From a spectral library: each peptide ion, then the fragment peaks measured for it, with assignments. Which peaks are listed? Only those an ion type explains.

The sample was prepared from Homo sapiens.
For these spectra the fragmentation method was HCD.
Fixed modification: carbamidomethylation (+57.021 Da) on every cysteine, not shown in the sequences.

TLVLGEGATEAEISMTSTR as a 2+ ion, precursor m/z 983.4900
175.119	120	y1
185.165	106	internal LV-28
187.071	58	internal GE
187.144	380	a2
213.160	126	internal LV
215.139	999	b2
276.168	51	y2
314.207	599	b3
363.199	71	y3
427.290	48	b4
464.245	128	y4
682.317	291	y6
795.401	177	y7
924.443	165	y8
995.481	307	y9
1124.524	227	y10
1225.573	460	y11
1296.610	167	y12
1353.631	434	y13
1482.669	151	y14
1539.694	507	y15
1652.779	208	y16
Assignment confidence: 0.99